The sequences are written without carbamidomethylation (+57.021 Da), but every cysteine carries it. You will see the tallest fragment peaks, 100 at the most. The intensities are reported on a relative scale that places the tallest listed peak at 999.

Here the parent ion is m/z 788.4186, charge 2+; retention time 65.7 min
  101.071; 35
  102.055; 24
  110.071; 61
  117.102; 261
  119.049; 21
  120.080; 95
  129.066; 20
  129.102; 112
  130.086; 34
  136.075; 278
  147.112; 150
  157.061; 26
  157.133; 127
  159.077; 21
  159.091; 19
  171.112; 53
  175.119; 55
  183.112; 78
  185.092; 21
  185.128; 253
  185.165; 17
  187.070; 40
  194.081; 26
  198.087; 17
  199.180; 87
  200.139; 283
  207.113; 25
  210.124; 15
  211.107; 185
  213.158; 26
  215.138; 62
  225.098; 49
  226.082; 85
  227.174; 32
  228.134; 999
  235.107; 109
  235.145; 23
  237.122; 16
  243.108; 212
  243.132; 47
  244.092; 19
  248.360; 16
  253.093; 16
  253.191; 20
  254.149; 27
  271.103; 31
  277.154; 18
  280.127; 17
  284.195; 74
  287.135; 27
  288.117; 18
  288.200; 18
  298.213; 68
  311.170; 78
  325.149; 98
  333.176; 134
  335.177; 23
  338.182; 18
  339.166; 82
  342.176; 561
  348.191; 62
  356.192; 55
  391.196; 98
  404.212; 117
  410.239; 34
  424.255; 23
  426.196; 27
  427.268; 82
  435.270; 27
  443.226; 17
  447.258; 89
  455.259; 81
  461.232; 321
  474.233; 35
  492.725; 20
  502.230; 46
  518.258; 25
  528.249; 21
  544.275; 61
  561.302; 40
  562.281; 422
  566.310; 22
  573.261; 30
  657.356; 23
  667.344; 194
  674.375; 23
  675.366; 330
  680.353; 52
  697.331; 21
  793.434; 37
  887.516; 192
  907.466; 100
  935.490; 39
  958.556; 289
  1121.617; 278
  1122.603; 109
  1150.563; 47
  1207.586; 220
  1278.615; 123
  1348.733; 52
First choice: IALAGNENLNMFIR (prob. 90%)
PTMs: none
Calculated mass: 1574.8239 Da
Precursor mass error: -0.8 ppm
Share of listed intensity explained: 12%
Backbone bonds with an ion: 10 of 13
Protein match: Protein translocase subunit SecA (secA, A0AA87NRB2)
Labelled peaks: imm E at 102.055, imm F at 120.080, a2 at 157.133, y1 at 175.119, b2 at 185.128, y2 at 288.200, b3 at 298.213, y3 at 435.270, y4 at 566.310, y5 at 680.353, y6 at 793.434, y9 at 1150.563, y10 at 1207.586, y11 at 1278.615
Likely interfering peptide: VQNIYAVILTGAGEK [z=2] - y1 at 147.112, b2 at 228.134, y3 at 333.176, b3 at 342.176, y4 at 404.212, b4 at 455.259, y5 at 461.232, y6 at 562.281, y7 at 675.366, y9 at 887.516, y10 at 958.556, y11 at 1121.617

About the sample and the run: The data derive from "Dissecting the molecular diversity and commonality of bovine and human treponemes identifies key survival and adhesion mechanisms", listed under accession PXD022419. Sample conditions: material: cell pellet. The peptides come from proteins digested with trypsin. Data were collected on Q Exactive.